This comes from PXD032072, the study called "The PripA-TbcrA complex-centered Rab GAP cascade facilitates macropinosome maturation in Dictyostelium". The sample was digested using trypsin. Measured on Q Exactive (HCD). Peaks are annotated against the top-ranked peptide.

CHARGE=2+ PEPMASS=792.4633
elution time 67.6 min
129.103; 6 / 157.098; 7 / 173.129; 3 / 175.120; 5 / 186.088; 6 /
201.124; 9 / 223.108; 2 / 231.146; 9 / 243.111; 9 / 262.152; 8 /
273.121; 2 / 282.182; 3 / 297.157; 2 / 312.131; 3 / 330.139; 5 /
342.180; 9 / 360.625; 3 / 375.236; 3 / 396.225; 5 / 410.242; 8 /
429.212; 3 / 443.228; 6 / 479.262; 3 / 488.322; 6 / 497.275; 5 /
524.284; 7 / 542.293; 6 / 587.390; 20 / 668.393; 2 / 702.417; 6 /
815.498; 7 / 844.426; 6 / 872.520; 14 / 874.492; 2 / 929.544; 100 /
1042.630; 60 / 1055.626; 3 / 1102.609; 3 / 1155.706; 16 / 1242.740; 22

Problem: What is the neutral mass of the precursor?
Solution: In daltons, 1582.912, from (m/z − 1.00728) × 2.

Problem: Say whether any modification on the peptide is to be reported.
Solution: Nope.

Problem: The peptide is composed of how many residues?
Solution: Length: 16 residues.

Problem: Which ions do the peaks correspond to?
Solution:
175.12 y1 +R
262.15 y2 +S
375.24 y3 +I
488.32 y4 +L
587.39 y5 +V
702.42 y6 +D
815.50 y7 +L
872.52 y8 +G
929.54 y9 +G
1042.63 y10 +I
1155.71 y11 +L
1242.74 y12 +S
157.10 b2 +VG
342.18 b4 +GQ
429.21 b5 +S
542.29 b6 +L
524.28 b6-H2O
129.10 a2
173.13 internal-SL-CO
186.09 internal-GQ
201.12 internal-SL
243.11 internal-GGQ
273.12 internal-GQS

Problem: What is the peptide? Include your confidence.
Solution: VGGQSLIGGLDVLISR [secure]

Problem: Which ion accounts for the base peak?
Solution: m/z 929.544 = y9; the last 9 residues (GGLDVLISR), charge 1+.